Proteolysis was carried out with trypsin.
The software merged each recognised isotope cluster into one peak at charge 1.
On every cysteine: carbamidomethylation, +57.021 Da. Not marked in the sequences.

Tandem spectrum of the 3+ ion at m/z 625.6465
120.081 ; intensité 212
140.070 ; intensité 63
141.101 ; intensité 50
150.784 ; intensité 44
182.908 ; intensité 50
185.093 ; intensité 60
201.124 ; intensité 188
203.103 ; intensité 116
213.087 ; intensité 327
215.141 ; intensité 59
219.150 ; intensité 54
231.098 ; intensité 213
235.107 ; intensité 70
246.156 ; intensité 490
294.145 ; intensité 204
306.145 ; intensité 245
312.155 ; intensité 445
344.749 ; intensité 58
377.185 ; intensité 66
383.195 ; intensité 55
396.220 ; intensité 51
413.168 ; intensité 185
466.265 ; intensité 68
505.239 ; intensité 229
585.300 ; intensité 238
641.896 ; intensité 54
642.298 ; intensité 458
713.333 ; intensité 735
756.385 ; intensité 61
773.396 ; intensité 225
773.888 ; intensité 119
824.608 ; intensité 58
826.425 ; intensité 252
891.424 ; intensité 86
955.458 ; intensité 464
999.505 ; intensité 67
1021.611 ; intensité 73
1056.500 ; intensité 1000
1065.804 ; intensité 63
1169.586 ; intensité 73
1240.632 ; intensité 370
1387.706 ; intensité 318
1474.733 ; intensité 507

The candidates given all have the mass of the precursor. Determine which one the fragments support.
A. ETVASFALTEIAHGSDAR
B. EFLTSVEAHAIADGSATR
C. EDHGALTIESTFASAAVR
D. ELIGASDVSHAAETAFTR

Option A. Per candidate, the matched b and y ions number 14 for A, 0 for B, 0 for C and 0 for D.

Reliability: 99%
Labelled peaks:
ion	m/z
y2	246.156
y5	505.239
y6	642.298
y7	713.333
y8	826.425
y9	955.458
y10	1056.500
y11	1169.586
y11^2	585.300
y12	1240.632
y13	1387.706
y14	1474.733
y15^2	773.396
b2	231.098
b2-H2O	213.087
b3-H2O	312.155
b4-H2O	383.195
a2	203.103
int(TV)	201.124
int(LT)	215.141
int(SF)	235.107
int(ASF)	306.145
int(ASFA)	377.185
F immonium	120.081